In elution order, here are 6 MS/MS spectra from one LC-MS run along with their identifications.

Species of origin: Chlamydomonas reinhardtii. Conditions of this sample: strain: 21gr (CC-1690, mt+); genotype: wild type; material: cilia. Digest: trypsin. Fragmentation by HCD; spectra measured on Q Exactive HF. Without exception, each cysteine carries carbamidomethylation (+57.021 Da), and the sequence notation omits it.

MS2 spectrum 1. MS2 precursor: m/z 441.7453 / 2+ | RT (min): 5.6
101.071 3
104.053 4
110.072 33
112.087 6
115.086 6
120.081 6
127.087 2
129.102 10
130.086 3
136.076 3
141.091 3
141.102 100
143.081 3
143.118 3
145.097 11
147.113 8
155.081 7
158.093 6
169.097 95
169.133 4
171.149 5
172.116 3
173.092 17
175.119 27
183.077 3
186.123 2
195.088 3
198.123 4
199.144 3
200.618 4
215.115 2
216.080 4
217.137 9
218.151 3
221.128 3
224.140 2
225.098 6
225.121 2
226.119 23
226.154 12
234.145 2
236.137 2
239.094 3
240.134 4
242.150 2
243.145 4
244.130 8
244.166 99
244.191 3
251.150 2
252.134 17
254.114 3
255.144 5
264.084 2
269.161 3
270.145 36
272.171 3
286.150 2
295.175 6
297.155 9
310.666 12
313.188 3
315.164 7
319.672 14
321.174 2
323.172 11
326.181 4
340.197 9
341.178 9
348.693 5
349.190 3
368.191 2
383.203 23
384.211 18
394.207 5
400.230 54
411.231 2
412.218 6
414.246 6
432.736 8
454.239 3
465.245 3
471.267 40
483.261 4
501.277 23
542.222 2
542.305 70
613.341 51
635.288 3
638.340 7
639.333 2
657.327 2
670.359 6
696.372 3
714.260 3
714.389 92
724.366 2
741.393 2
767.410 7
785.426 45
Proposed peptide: PATAAAPAGR
Conf.: 0.90
Lower-ranked matches: n/a
Calculated monoisotopic mass: 881.4719 Da
Mass error: +4.7 ppm
Fragment annotation: imm(R-NH3) 112.09, int AA-CO 115.09, a2 141.10, int AA 143.08, int AT-CO 145.10, int AT-H2O 155.08, y1-NH3 158.09, b2 169.10, int AT 173.09, y1 175.12, y2-NH3 215.12, int PAG 226.12, y5²⁺ 236.14, int AAP 240.13, a3 242.15, int ATA 244.13, b3-H2O 252.13, b3 270.15, y3-NH3 286.15, int APAG 297.16, a4 313.19, int ATAA 315.16, b4-H2O 323.17, b4 341.18, y8-H2O²⁺ 348.69, y4-NH3 383.20, y9-H2O²⁺ 384.21, b5-H2O 394.21, y4 400.23, b5 412.22, precursor-H2O²⁺ 432.74, y5-NH3 454.24, b6-H2O 465.25, y5 471.27, b6 483.26, y6 542.31, y7 613.34, y8-H2O 696.37, y8 714.39, y9-H2O 767.41, y9 785.43

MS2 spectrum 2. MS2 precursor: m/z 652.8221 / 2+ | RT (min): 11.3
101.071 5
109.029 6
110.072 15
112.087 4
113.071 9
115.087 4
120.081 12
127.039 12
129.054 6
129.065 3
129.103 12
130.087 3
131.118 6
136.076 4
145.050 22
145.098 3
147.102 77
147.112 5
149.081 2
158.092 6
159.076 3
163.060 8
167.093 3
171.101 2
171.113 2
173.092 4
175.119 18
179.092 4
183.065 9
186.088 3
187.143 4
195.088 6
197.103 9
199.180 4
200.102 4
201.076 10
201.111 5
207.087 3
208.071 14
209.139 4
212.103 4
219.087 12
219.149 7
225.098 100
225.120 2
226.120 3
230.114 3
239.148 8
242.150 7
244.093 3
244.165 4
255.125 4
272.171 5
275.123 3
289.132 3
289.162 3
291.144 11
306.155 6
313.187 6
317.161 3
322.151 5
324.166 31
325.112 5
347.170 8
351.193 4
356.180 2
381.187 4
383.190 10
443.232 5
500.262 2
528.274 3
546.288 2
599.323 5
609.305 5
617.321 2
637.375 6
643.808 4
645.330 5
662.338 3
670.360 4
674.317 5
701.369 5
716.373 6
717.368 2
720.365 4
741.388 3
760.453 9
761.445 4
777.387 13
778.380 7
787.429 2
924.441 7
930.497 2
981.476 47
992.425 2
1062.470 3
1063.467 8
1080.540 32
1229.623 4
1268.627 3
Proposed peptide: SHVGFGSSVASNR
Conf.: 0.99
Lower-ranked matches: n/a
Calculated monoisotopic mass: 1303.6269 Da
Mass error: +2.1 ppm
Fragment annotation: imm(H) 110.07, imm(R-NH3) 112.09, imm(F) 120.08, y1-NH3 158.09, y1 175.12, a2 197.10, b2-H2O 207.09, b2 225.10, y2 289.16, b3-H2O 306.16, b3 324.17, b4 381.19, y12²⁺ 609.31, y7 720.37, y8 777.39, y10 981.48, y11 1080.54

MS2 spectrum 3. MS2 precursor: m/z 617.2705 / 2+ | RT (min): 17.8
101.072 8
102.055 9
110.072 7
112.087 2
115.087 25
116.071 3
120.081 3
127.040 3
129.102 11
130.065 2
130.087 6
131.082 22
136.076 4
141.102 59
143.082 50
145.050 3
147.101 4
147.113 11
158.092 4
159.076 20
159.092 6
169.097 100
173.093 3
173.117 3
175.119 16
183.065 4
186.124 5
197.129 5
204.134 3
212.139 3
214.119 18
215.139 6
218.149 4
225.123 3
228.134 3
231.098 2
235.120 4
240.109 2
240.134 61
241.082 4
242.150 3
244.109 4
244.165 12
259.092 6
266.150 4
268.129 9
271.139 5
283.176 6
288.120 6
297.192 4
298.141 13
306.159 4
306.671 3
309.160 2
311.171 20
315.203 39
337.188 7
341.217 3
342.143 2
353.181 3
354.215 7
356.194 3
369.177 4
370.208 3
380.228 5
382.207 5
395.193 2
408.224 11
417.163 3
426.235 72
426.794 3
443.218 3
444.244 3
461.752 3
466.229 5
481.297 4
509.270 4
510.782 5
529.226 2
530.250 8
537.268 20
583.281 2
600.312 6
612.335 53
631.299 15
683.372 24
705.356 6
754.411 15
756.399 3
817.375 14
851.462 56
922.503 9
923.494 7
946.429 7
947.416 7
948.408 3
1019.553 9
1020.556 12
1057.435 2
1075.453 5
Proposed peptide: SAEEWTSHMR
Conf.: 0.90
Lower-ranked matches: n/a
Calculated monoisotopic mass: 1232.5244 Da
Mass error: +1.6 ppm
Fragment annotation: imm(E) 102.06, imm(H) 110.07, imm(R-NH3) 112.09, a2 131.08, y1-NH3 158.09, b2 159.08, imm(W) 159.09, y1 175.12, b3 288.12, y2 306.16, b4 417.16, y3 443.22, y8-H2O²⁺ 529.23, y4 530.25, y5 631.30, y6 817.38, y7 946.43, y8 1075.45

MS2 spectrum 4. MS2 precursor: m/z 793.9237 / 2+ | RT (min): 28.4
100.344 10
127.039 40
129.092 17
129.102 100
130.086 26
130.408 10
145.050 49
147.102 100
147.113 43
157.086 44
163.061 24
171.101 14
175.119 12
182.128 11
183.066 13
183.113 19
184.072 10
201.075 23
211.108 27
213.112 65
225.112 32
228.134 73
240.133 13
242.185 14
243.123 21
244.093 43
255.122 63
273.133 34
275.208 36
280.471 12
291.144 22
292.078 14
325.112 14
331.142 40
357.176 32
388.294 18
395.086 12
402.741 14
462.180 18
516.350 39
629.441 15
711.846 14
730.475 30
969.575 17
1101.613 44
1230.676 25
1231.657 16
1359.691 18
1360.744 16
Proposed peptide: LNEEDQQTIGALKK
Conf.: 0.99
Lower-ranked matches: n/a
Calculated monoisotopic mass: 1585.8312 Da
Mass error: +1.1 ppm
Fragment annotation: y1-H2O 129.10, y1-NH3 130.09, y1 147.11, b2-NH3 211.11, b2 228.13, y2 275.21, b3 357.18, y3 388.29, y5 516.35, y6 629.44, y7 730.48, y9-NH3 969.58, y10 1101.61, y11 1230.68, y12 1359.69

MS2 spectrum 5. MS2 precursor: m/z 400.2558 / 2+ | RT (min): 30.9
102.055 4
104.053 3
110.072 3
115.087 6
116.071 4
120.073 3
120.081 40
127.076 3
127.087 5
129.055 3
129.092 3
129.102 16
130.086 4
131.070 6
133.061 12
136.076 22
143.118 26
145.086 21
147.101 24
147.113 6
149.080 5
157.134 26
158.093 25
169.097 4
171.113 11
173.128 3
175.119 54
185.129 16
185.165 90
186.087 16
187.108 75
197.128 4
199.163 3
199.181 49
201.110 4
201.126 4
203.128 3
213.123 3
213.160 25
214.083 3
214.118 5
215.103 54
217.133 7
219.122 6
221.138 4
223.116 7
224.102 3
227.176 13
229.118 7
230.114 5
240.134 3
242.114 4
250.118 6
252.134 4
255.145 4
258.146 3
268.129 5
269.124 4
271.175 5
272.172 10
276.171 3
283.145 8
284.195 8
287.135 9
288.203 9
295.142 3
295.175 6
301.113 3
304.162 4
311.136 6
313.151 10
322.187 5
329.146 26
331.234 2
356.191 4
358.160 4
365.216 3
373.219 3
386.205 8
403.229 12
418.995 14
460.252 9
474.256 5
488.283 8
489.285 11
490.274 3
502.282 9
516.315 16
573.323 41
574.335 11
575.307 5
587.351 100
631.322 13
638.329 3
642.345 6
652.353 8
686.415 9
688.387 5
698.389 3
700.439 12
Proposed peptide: VIAIVER
Conf.: 0.99
Lower-ranked matches: n/a
Calculated monoisotopic mass: 798.4963 Da
Mass error: +0.9 ppm
Fragment annotation: imm(E) 102.06, y1-NH3 158.09, y1 175.12, a2 185.17, b2 213.16, b3 284.20, y2-NH3 287.14, y2 304.16, y3-NH3 386.21, y3 403.23, y4 516.32, y5 587.35, y6 700.44

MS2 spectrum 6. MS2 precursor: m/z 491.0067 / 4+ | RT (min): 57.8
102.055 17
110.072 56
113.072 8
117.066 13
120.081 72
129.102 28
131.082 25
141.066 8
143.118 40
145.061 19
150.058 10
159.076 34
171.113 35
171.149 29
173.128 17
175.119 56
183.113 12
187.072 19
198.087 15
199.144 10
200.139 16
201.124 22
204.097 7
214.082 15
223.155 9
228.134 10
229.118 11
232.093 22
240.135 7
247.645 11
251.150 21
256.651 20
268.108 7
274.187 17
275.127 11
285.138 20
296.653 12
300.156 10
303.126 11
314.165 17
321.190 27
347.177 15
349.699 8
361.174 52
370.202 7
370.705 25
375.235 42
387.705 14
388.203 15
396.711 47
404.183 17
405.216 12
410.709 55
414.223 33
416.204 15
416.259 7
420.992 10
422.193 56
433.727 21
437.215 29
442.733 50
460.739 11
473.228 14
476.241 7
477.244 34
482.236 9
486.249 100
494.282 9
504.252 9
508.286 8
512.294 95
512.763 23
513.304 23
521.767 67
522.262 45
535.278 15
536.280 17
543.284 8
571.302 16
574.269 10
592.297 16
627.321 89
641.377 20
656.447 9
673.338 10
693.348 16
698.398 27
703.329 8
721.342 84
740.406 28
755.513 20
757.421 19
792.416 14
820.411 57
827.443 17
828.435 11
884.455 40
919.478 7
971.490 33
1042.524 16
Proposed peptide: FHHLGEVVASGSLDHTVR
Conf.: 0.99
Lower-ranked matches: n/a
Calculated monoisotopic mass: 1959.9915 Da
Mass error: +3.1 ppm
Fragment annotation: imm(E) 102.06, imm(H) 110.07, int SG-CO 117.07, imm(F) 120.08, int AS-CO 131.08, int AS-H2O 141.07, int LG-CO 143.12, int SG 145.06, int AS 159.08, int LG 171.11, int VV-CO 171.15, int SL-CO 173.13, y1 175.12, int SL-H2O 183.11, int GE 187.07, int VV 199.14, int SL 201.12, int SGS-H2O 214.08, int HL-CO 223.16, int EV 229.12, int SGS 232.09, y4-H2O²⁺ 247.65, int HL 251.15, y4²⁺ 256.65, y2 274.19, int HH 275.13, b2 285.14, b5²⁺ 296.65, int LGE 300.16, y5²⁺ 314.17, b6²⁺ 361.17, y6²⁺ 370.71, y3 375.24, b3-H2O 404.18, y7-H2O²⁺ 405.22, b7²⁺ 410.71, y7²⁺ 414.22, b3 422.19, y8-H2O²⁺ 433.73, int HLGE 437.22, y8²⁺ 442.73, y9-H2O²⁺ 477.24, y9²⁺ 486.25, y4-H2O 494.28, y4 512.29, y10-H2O²⁺ 512.76, y10²⁺ 521.77, b4 535.28, y11²⁺ 571.30, b5 592.30, y5 627.32, a6 693.35, b6-H2O 703.33, b6 721.34, y6 740.41, a7 792.42, b7 820.41, y7 827.44, y8 884.46, b8 919.48, y9 971.49, y10 1042.52